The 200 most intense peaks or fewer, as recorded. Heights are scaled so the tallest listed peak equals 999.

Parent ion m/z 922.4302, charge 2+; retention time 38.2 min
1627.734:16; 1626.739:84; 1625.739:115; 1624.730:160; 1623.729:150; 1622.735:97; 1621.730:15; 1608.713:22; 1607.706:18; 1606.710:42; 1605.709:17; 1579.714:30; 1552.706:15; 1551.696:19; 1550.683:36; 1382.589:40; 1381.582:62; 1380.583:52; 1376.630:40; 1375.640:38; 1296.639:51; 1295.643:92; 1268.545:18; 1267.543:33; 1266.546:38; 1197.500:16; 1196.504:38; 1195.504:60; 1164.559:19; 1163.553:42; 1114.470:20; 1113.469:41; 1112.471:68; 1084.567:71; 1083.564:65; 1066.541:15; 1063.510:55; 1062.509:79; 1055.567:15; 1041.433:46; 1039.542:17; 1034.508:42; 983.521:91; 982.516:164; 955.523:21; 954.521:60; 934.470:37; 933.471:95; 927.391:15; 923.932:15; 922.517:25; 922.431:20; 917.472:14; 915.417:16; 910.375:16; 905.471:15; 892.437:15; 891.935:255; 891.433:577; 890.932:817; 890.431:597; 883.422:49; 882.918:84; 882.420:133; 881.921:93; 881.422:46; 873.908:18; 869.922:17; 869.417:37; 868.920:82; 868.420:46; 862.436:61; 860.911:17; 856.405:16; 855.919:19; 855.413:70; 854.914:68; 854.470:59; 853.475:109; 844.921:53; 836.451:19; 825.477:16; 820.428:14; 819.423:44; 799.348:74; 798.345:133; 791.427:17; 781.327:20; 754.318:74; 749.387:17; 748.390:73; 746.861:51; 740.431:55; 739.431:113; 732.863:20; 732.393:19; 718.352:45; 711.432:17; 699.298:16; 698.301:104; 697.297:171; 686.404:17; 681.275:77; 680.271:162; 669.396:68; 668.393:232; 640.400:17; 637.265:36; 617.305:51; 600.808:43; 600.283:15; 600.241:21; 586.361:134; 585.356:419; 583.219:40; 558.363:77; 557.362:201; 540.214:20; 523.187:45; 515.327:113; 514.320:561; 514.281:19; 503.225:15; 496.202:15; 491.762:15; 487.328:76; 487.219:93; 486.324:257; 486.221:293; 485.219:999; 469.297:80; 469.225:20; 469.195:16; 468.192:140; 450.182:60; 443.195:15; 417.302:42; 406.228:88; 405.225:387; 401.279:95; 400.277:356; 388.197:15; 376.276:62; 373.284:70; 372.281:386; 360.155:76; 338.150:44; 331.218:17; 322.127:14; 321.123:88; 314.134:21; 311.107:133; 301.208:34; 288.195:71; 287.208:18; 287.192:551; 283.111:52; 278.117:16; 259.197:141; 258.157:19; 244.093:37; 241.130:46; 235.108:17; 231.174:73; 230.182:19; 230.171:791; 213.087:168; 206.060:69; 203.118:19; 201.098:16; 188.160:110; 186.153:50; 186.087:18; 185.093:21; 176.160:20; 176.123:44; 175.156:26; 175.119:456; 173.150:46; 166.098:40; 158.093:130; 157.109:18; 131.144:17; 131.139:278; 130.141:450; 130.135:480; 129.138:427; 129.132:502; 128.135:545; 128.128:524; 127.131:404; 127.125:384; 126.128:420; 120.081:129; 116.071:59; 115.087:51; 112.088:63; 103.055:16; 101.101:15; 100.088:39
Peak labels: {"112.088": "immonium R-NH3", "120.081": "immonium F", "126.128": "tag reporter", "127.125": "tag reporter", "127.131": "tag reporter", "128.128": "tag reporter", "128.135": "tag reporter", "129.132": "tag reporter", "129.138": "tag reporter", "130.135": "tag reporter", "130.141": "tag reporter", "131.139": "tag reporter", "131.144": "tag reporter", "157.109": "y1-H2O", "158.093": "y1-NH3", "175.119": "y1", "176.123": "y1 isotope", "185.093": "PD-CO internal", "186.087": "NA internal", "213.087": "PD internal", "230.171": "tag ion", "231.174": "tag ion isotope", "244.093": "NE internal", "259.197": "a1", "283.111": "FM(+31.99)-CO internal", "287.192": "b1", "288.195": "b1 isotope", "311.107": "FM(+31.99) internal", "314.134": "TPD internal", "321.123": "y2-NH3", "322.127": "y2-NH3 isotope", "338.150": "y2", "360.155": "PDF internal", "372.281": "a2", "373.284": "a2 isotope", "400.277": "b2", "401.279": "b2 isotope", "468.192": "y3-NH3", "469.195": "y3-NH3 isotope", "485.219": "y3", "486.221": "y3 isotope", "486.324": "a3", "487.328": "a3 isotope", "514.320": "b3", "515.327": "b3 isotope", "523.187": "PDFM(+31.99) internal", "557.362": "a4", "558.363": "a4 isotope", "583.219": "y4-NH3", "585.356": "b4", "586.361": "b4 isotope", "600.241": "y4", "668.393": "b5-CH4SO", "669.396": "b5-CH4SO isotope", "680.271": "y5-NH3", "681.275": "y5-NH3 isotope", "697.297": "y5", "698.301": "y5 isotope", "699.298": "y5 2nd isotope", "732.393": "b5", "739.431": "b6-CH4SO", "740.431": "b6-CH4SO isotope", "781.327": "y6-NH3", "798.345": "y6", "799.348": "y6 isotope", "853.475": "b7-CH4SO", "854.470": "b7-CH4SO isotope", "890.431": "precursor-CH4SO++", "890.932": "precursor-CH4SO++ isotope", "891.433": "precursor-CH4SO++ 2nd isotope", "891.935": "precursor-CH4SO++ 3rd isotope", "917.472": "b7", "922.431": "precursor++", "927.391": "y7", "982.516": "b8-CH4SO", "983.521": "b8-CH4SO isotope", "1041.433": "y8", "1083.564": "b9-CH4SO", "1084.567": "b9-CH4SO isotope", "1112.471": "y9", "1113.469": "y9 isotope", "1114.470": "y9 2nd isotope", "1195.504": "y10-CH4SO", "1196.504": "y10-CH4SO isotope", "1197.500": "y10-CH4SO 2nd isotope", "1266.546": "y11-CH4SO", "1267.543": "y11-CH4SO isotope", "1268.545": "y11-CH4SO 2nd isotope", "1295.643": "b11-CH4SO", "1296.639": "b11-CH4SO isotope", "1380.583": "y12-CH4SO", "1381.582": "y12-CH4SO isotope", "1382.589": "y12-CH4SO 2nd isotope"}
Candidates: {"(+229.16)-GLNAM(+15.99)ANETPDFM(+31.99)R": 0.90}
PTMs: a TMT 6/10/11-plex tag on the N-terminus, oxidation on M5 and dioxidation on M13
Calculated monoisotopic mass: 1842.8443 Da
Precursor error: +0.8 ppm
Matched intensity: 78%
Bonds covered: 13 of 13
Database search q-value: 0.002

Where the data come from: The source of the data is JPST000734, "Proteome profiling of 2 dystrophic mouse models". Source organism: Mus musculus. Recorded for this sample: strain: C57BL/6 background; material: tibialis anterior muscle; health: mixed: healthy and Duchenne muscular dystrophy models; time: 16 weeks of age; multiplexed genotypes: wild type, mdx, mdx52 (3 mice each); fraction: IEF fraction 40. The peptides result from digestion with trypsin. Measured on Q Exactive (HCD).